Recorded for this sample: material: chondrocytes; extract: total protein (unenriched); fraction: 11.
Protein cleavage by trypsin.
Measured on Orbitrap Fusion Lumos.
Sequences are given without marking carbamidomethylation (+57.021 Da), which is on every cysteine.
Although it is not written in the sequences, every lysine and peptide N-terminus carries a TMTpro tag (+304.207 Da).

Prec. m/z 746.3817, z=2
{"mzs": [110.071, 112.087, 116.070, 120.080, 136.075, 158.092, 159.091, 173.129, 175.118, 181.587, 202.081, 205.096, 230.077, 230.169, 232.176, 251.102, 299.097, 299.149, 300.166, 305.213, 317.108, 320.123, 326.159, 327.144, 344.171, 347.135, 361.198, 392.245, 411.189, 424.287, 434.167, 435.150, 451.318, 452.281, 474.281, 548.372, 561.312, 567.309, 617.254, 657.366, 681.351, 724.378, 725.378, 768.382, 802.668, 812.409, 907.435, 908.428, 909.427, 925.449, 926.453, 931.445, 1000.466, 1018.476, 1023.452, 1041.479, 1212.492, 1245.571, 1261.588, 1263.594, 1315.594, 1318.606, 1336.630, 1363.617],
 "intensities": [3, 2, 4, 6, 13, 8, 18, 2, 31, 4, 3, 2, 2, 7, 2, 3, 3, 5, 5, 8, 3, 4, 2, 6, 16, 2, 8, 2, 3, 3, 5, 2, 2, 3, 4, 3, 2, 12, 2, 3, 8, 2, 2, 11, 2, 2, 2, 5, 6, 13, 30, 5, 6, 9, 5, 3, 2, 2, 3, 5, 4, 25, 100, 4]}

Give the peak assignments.
112.087 [immonium R-NH3] | 120.080 [immonium F] | 136.075 [immonium Y] | 158.092 [y1-NH3] | 159.091 [immonium W] | 175.118 [y1] | 202.081 [int(NS)] | 230.077 [int(DN)] | 251.102 [int(SY)] | 299.097 [int(DNS-H2O)] | 305.213 [intact tag] | 317.108 [int(DNS)] | 344.171 [y2-NH3] | 361.198 [y2] | 424.287 [a1] | 452.281 [b1] | 474.281 [y3] | 561.312 [y4] | 567.309 [b2] | 681.351 [b3] | 724.378 [y5] | 768.382 [b4] | 907.435 [y7-H2O] | 908.428 [y7-NH3] | 925.449 [y7] | 931.445 [b5] | 1000.466 [b6-H2O] | 1018.476 [b6] | 1023.452 [y8-NH3]

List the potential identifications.
FDNSYSLWR (99%)

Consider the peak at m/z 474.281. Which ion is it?
The signal at m/z 474.281 is annotated y3: the last 3 residues (LWR), charge 1+.

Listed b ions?
b1, b2, b3, b4, b5 and b6.

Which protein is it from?
Golgi resident protein GCP60 (Acbd3, Q8BMP6), residues 505 to 513.